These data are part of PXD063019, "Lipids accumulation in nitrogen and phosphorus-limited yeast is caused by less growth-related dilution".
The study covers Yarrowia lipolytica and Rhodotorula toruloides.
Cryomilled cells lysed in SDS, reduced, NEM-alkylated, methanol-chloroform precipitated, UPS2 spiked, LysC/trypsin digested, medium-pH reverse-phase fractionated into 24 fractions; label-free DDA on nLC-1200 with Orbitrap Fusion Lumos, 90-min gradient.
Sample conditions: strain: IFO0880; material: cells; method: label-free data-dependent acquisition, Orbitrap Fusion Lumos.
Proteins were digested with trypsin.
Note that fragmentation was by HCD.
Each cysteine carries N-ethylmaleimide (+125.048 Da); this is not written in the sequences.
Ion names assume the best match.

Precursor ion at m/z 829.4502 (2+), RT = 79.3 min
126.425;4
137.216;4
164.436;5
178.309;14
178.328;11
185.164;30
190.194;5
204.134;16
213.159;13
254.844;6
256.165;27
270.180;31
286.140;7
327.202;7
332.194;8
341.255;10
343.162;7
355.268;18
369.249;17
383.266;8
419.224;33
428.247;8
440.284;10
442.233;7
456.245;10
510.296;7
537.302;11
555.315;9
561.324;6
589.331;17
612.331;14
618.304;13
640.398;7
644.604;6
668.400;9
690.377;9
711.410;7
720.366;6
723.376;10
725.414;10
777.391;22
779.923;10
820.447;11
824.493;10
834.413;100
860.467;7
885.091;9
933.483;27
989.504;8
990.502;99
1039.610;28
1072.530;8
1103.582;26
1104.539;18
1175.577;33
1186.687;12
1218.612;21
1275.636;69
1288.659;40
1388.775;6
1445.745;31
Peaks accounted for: [(204.13, "y_2 +GK"), (332.19, "y_3 +Q"), (419.22, "y_4 +S"), (589.33, "y_6 +GI"), (720.37, "y_7 +M"), (777.39, "y_8 +G"), (834.41, "y_9 +G"), (933.48, "y_10 +V"), (990.50, "y_11 +G"), (1103.58, "y_12 +L"), (1218.61, "y_13 +D"), (1275.64, "y_14 +G"), (1445.75, "y_16 +GL"), (723.38, "y_16(2+)"), (779.92, "y_17(2+) +L"), (213.16, "b_2 +VL"), (270.18, "b_3 +G"), (383.27, "b_4 +L"), (440.28, "b_5 +G"), (555.32, "b_6 +D"), (668.40, "b_7 +L"), (725.41, "b_8 +G"), (824.49, "b_9 +V"), (537.30, "b_6-H2O"), (185.16, "a_2"), (355.27, "a_4"), (640.40, "a_7"), (820.45, "precursor-H2O(2+)"), (286.14, "LGD internal"), (327.20, "LGVG internal"), (343.16, "GLGD internal")]
Suggested sequence: VLGLGDLGVGGMGISQGK
Confidence: 0.99
Close rivals: none
PTMs: none
Theoretical neutral mass: 1656.8869 Da
Residues whose order the peaks leave open: G13-I14, G17-K18